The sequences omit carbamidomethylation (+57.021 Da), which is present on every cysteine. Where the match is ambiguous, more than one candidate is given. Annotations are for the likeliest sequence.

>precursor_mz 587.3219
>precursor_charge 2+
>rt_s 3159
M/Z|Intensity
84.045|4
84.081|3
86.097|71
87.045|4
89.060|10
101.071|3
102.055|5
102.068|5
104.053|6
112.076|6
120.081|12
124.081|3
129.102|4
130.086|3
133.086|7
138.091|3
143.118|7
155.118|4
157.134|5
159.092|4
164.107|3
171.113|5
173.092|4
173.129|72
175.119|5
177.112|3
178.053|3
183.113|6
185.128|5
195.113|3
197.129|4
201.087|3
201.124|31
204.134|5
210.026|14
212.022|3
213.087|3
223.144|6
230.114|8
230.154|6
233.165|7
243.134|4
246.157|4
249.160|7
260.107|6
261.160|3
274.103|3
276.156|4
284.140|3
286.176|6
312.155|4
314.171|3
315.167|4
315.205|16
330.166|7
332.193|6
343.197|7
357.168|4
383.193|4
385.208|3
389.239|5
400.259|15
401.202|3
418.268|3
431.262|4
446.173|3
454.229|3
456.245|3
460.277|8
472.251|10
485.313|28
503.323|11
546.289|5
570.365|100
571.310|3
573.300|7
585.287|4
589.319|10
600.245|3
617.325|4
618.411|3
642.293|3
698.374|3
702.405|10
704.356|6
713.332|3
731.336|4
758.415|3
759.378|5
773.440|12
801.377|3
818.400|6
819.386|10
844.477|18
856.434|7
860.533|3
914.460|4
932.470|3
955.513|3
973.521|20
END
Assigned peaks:
m/z 276.156: y(2) +EK
m/z 389.239: y(3) +L
m/z 460.277: y(4) +A
m/z 589.319: y(5) +E
m/z 702.405: y(6) +L
m/z 773.440: y(7) +A
m/z 844.477: y(8) +A
m/z 973.521: y(9) +E
m/z 201.124: b(2) +SL
m/z 330.166: b(3) +E
m/z 401.202: b(4) +A
m/z 129.102: y(1)-H2O
m/z 130.086: y(1)-NH3
m/z 571.310: y(5)-H2O
m/z 955.513: y(9)-H2O
m/z 183.113: b(2)-H2O
m/z 312.155: b(3)-H2O
m/z 383.193: b(4)-H2O
m/z 454.229: b(5)-H2O
m/z 173.129: a(2)
m/z 314.171: int. LEA
m/z 385.208: int. LEAA
m/z 84.045: Imm-E-H2O
m/z 84.081: Imm-K-NH3
m/z 86.097: Imm-L/I
m/z 102.055: Imm-E
Leading candidate: SLEAALEALEK
Estimated confidence: 0.99
Monoisotopic mass: 1172.6289 Da; Precursor error: +0.3 ppm; Intensity explained: 39%; Source protein: Glutamine synthetase (glnA, P77961); Position in protein: 417-427; Protein's organism: Synechocystis sp.; Cleavage: one end was not made by the enzyme; Stretches of unproven order: S1-L2, E10-K11

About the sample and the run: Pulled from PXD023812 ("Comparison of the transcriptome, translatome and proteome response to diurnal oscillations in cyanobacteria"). This one is from Synechocystis sp. PCC 6803 substr. GT-I. The sample: strain: PCC 6803 substrain GT-I; material: cells; medium: BG-11; setting: turbidostat photobioreactor, artificial day-night light regime, 7% CO2. Proteins were digested with trypsin. Fragment spectra were generated by HCD and measured on Q Exactive HF.